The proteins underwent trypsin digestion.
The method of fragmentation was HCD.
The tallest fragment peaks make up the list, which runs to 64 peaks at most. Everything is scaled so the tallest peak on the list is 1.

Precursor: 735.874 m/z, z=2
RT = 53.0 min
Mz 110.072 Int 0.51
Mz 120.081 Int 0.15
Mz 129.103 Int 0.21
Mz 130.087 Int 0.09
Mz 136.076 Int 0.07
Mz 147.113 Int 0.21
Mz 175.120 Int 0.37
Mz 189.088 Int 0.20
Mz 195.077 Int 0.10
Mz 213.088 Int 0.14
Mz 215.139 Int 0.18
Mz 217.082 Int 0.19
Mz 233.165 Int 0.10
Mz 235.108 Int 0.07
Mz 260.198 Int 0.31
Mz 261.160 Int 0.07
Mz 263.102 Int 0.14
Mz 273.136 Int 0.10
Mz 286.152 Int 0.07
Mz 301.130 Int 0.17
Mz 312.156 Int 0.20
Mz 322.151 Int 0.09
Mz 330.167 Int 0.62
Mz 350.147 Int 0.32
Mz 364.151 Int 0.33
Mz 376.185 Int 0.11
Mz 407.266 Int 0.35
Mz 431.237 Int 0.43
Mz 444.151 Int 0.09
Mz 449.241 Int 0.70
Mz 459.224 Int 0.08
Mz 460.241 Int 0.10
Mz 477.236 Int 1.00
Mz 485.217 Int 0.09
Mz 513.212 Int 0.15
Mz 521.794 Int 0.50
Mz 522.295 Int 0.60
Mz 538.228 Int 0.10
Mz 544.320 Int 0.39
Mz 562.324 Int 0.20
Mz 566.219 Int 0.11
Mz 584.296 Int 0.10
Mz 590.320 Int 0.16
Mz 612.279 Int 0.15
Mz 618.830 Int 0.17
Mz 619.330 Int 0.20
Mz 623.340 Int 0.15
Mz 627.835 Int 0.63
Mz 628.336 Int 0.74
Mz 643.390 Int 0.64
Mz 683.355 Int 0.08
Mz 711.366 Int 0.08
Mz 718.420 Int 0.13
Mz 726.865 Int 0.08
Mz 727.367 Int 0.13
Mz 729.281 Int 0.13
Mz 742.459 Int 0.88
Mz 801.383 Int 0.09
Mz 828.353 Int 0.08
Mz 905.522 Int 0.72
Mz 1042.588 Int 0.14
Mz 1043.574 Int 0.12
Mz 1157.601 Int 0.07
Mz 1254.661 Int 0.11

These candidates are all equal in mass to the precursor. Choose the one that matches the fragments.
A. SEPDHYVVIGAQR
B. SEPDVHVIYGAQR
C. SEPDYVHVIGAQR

SEPDHYVVIGAQR, candidate A. Per candidate, the matched b and y ions number 15 for A, 8 for B and 11 for C.

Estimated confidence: firm
Labelled peaks: 742.459 (y7); 628.336 (y11++ M+1); 905.522 (y8); 643.390 (y6); 627.835 (y11++); 522.295 (y9++ M+1); 110.072 (Imm-H); 521.794 (y9++); 431.237 (y4); 544.320 (y5); 175.120 (y1); 350.147 (int(PDH)); 189.088 (a2); 619.330 (y11-H2O++ M+1); 217.082 (b2); 618.830 (y11-H2O++); 301.130 (int(HY)); 513.212 (int(PDHY)); 612.279 (int(PDHYV)); 213.088 (int(PD)); 1042.588 (y9); 727.367 (parent-H2O++ M+1); 729.281 (b6); 1254.661 (y11); 566.219 (b5); 538.228 (a5); 273.136 (int(HY-CO)); 726.865 (parent-H2O++); 828.353 (b7); 683.355 (y12-H2O++); 286.152 (y2-NH3); 1157.601 (y10); 136.076 (Imm-Y)